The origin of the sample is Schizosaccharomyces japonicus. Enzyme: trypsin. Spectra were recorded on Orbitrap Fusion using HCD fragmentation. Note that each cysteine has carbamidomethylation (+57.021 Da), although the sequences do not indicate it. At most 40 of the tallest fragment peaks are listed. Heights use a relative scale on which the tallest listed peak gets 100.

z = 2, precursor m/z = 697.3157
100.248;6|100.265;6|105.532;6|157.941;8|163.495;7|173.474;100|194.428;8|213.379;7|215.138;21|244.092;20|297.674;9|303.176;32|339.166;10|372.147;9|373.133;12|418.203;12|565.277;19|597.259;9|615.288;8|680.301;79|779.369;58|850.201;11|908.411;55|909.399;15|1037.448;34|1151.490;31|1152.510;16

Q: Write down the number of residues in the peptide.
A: The peptide has 11 residues.

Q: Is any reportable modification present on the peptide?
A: No.

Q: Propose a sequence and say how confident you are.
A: {"EINEEVDFDQR": "99%"}

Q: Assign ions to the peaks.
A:
- 215.138: a2
- 244.092: internal NE
- 303.176: y2
- 339.166: b3-H2O
- 373.133: internal NEE
- 418.203: y3
- 565.277: y4
- 597.259: b5-H2O
- 680.301: y5
- 779.369: y6
- 908.411: y7
- 1037.448: y8
- 1151.490: y9

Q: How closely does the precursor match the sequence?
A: The calculated m/z is 697.3151, so the error is +0.8 ppm.

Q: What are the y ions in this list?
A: y2, y3, y4, y5, y6, y7, y8 and y9.

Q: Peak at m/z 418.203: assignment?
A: That's y3 at m/z 418.203, in other words the last 3 residues (DQR), charge 1+.